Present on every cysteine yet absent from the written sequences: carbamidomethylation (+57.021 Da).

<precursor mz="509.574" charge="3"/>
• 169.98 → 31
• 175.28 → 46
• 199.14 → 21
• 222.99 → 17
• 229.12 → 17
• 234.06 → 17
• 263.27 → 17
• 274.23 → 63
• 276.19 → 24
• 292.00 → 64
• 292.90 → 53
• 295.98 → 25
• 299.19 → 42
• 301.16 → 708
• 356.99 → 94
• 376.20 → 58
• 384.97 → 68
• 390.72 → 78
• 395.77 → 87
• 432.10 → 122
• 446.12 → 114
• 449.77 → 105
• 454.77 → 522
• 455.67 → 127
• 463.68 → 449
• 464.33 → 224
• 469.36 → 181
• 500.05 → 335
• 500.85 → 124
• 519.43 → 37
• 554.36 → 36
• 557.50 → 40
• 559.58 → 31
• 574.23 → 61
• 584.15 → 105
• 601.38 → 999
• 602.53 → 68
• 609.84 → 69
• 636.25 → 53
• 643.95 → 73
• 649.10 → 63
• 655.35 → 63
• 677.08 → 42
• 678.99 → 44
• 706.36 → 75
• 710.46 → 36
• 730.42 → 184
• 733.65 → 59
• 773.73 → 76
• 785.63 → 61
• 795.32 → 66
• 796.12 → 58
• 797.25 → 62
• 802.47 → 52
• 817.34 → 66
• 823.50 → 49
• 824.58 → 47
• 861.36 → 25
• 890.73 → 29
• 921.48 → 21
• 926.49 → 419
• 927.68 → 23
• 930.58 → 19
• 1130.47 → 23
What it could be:
1. DTHDQLSEPSE[+14.0157]VR (prob. 85%)
Mods: methylation on E11
Calculated mass: 1525.7009 Da
Backbone bonds with an ion: 8 of 12
Protein match: Plectin (PLEC, Q15149)
Measured neutral mass: 1525.700 Da
Order not fixed by the main ion series: T2-D4, P9-E11
Fragment annotation:
• 169.98 → 31 none
• 175.28 → 46 y1
• 199.14 → 21 b2-H2O
• 222.99 → 17 none
• 229.12 → 17 none
• 234.06 → 17 none
• 263.27 → 17 none
• 274.23 → 63 y2
• 276.19 → 24 none
• 292.00 → 64 none
• 292.90 → 53 none
• 295.98 → 25 none
• 299.19 → 42 b5^2
• 301.16 → 708 y5^2
• 356.99 → 94 y6-H2O^2
• 376.20 → 58 none
• 384.97 → 68 none
• 390.72 → 78 none
• 395.77 → 87 none
• 432.10 → 122 none
• 446.12 → 114 none
• 449.77 → 105 none
• 454.77 → 522 b8-H2O^2
• 455.67 → 127 none
• 463.68 → 449 b8^2
• 464.33 → 224 none
• 469.36 → 181 b4
• 500.05 → 335 none
• 500.85 → 124 none
• 519.43 → 37 none
• 554.36 → 36 none
• 557.50 → 40 none
• 559.58 → 31 none
• 574.23 → 61 none
• 584.15 → 105 none
• 601.38 → 999 y5
• 602.53 → 68 y5 iso1
• 609.84 → 69 none
• 636.25 → 53 none
• 643.95 → 73 none
• 649.10 → 63 none
• 655.35 → 63 none
• 677.08 → 42 b12^2
• 678.99 → 44 none
• 706.36 → 75 y12^2
• 710.46 → 36 b6
• 730.42 → 184 y6
• 733.65 → 59 none
• 773.73 → 76 none
• 785.63 → 61 none
• 795.32 → 66 none
• 796.12 → 58 none
• 797.25 → 62 none
• 802.47 → 52 none
• 817.34 → 66 y7
• 823.50 → 49 none
• 824.58 → 47 none
• 861.36 → 25 none
• 890.73 → 29 none
• 921.48 → 21 none
• 926.49 → 419 b8
• 927.68 → 23 b8 iso1
• 930.58 → 19 y8
• 1130.47 → 23 none

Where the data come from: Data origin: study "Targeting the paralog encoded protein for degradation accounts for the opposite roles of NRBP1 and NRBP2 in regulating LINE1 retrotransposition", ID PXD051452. The sample is from Homo sapiens. Sample conditions: strain: MCF-7; material: cells; extract: immunoprecipitate, in-gel trypsin digest. Proteolysis was carried out with trypsin. Fragment m/z values are accurate only to about 0.5.